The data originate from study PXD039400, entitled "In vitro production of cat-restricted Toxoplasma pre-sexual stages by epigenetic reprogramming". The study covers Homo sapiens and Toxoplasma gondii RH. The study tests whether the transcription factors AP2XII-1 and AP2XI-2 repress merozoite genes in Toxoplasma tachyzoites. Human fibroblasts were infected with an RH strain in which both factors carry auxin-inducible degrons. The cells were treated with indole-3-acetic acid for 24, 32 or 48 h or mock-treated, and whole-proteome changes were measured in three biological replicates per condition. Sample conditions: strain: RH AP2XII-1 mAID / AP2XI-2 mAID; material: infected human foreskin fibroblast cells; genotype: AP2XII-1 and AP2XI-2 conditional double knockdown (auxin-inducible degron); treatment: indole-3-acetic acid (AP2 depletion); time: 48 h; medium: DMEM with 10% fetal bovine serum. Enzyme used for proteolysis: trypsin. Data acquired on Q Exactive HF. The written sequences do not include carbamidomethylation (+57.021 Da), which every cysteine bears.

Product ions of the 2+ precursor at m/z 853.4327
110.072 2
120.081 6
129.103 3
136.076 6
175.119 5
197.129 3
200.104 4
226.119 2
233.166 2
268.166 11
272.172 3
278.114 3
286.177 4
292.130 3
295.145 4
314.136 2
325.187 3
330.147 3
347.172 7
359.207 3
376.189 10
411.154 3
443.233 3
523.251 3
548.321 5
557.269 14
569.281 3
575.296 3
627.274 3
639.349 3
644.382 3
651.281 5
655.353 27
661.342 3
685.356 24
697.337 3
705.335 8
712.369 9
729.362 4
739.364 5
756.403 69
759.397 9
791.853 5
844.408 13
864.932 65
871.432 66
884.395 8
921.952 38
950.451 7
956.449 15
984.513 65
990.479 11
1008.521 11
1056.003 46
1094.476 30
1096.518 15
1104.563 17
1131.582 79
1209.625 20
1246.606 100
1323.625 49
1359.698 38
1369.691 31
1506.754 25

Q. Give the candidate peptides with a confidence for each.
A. QAFLDFLDTPAQSPR - 99%

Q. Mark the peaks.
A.
* 120.081 = imm(F)
* 175.119 = y1
* 200.104 = b2
* 272.172 = y2
* 314.136 = int. DTP
* 330.147 = b3-NH3
* 347.172 = b3
* 359.207 = y3
* 376.189 = int. FLD
* 443.233 = b4-NH3
* 557.269 = b5-H2O
* 655.353 = y6
* 705.335 = b6-NH3
* 739.364 = y7-NH3
* 756.403 = y7
* 871.432 = y8
* 950.451 = b8
* 984.513 = y9
* 1131.582 = y10
* 1246.606 = y11
* 1359.698 = y12
* 1506.754 = y13

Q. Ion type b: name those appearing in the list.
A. b2, b3 and b8.

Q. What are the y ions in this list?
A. y1, y2, y3, y6, y7, y8, y9, y10, y11, y12 and y13.

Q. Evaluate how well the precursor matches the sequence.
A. We calculate m/z 853.4308, so the error is +2.2 ppm.